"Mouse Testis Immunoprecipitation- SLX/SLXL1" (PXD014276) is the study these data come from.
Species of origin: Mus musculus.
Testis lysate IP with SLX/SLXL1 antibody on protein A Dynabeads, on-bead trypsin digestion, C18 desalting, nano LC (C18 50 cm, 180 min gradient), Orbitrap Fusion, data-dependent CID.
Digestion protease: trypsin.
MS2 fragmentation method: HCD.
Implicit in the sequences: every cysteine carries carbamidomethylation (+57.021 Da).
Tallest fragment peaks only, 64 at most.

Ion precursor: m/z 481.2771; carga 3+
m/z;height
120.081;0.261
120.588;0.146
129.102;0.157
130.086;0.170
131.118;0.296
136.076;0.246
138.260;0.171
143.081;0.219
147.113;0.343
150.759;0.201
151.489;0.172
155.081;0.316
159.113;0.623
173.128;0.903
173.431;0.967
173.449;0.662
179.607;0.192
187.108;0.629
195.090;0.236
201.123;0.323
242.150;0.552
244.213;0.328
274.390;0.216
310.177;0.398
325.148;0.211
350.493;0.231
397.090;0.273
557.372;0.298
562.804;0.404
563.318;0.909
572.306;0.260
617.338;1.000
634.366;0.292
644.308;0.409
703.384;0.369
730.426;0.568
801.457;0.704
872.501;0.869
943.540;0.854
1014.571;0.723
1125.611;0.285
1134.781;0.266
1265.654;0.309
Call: VSLQAAAALHGIYK (very high, 99%)
PTMs: none
Precursor mass error: +0.4 ppm
Share of listed intensity explained: 53%
Bond coverage: 9 of 13
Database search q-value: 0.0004
Source protein: X-linked retinitis pigmentosa GTPase regulator-interacting protein 1 (Rpgrip1, Q9EPQ2)
Location: 1310-1323
Observed mass: 1440.809 Da
Order taken from the database: V1-S2, L3-Q4, H10-I12
Fragment annotation: y1+ = 147.113, y2+ = 310.177, y5+ = 617.338, y6+ = 730.426, y7+ = 801.457, y8+ = 872.501, y9+ = 943.540, y10+ = 1014.571, b2+ = 187.108, y1-H2O+ = 129.102, y1-NH3+ = 130.086, y11-NH3+ = 1125.611, a2+ = 159.113, int AA = 143.081, int SL-CO = 173.128, int SL = 201.123, int LQ = 242.150, immonium Y = 136.076